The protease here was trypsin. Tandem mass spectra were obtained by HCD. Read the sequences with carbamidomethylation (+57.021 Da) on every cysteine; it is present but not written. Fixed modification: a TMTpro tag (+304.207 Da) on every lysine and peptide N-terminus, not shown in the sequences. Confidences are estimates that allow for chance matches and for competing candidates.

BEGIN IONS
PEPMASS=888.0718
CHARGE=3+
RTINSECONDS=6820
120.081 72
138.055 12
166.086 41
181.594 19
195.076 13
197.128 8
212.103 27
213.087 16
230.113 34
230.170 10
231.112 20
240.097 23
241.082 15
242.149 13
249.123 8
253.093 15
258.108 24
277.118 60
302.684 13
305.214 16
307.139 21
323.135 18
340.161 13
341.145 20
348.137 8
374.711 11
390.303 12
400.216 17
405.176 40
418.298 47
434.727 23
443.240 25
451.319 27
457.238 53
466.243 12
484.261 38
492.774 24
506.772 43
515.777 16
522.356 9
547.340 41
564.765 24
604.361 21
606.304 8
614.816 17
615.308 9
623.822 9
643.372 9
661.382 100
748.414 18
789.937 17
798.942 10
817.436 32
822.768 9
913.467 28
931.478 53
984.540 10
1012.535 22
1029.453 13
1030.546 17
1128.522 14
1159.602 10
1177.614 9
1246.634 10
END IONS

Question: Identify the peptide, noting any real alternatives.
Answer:
  IEGGSS[Phospho]NVFSMFEQTQIQEF, probability 98%

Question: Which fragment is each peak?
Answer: y1 = 166.086, b1 = 418.298, b2 = 547.340, b3 = 604.361, b4 = 661.382, b5 = 748.414, b7 = 1029.453, b8 = 1128.522, y2-H2O = 277.118, y3-H2O = 405.176, b4-H2O = 643.372, b6-H3PO4 = 817.436, b7-H3PO4 = 931.478, b8-H3PO4 = 1030.546, b9-H3PO4 = 1177.614, a1 = 390.303, QT-H2O internal = 212.103, QT internal = 230.113, EQ-H2O internal = 240.097, QI internal = 242.149, EQ internal = 258.108, F immonium = 120.081, cleaved tag = 305.214

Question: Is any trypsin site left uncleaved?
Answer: Zero missed sites.

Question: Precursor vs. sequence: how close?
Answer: -2.2 ppm, based on a calculated m/z of 888.0738.

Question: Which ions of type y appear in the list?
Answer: y1.